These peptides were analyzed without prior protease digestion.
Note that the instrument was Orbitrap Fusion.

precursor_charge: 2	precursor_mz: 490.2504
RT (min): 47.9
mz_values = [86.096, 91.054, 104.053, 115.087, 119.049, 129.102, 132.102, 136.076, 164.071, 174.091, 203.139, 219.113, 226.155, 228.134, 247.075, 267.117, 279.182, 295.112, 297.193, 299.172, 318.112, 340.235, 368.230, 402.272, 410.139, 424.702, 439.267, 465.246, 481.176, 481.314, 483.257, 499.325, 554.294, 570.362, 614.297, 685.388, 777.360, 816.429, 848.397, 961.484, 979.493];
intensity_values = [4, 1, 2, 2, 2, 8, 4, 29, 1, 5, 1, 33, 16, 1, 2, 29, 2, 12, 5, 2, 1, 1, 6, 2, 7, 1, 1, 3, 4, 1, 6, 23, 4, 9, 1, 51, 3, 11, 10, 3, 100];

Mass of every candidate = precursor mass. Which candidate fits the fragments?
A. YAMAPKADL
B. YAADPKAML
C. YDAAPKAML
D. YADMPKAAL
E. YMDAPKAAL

The answer is E. Ion types: b and y; matched: 4 for A, 4 for B, 4 for C, 9 for D and 13 for E.

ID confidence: confident, 99%
Annotated peaks: {"imm(L/I)": 86.096, "imm(M)": 104.053, "y1": 132.102, "imm(Y)": 136.076, "y2": 203.139, "internal-PK": 226.155, "internal-MD": 247.075, "a2": 267.117, "b2": 295.112, "internal-APK": 297.193, "internal-MDA": 318.112, "internal-APKA": 368.230, "y4": 402.272, "b3": 410.139, "b8²⁺": 424.702, "b4": 481.176, "y5": 499.325, "y6": 570.362, "y7": 685.388, "b7": 777.360, "y8": 816.429, "b8": 848.397, "precursor": 979.493}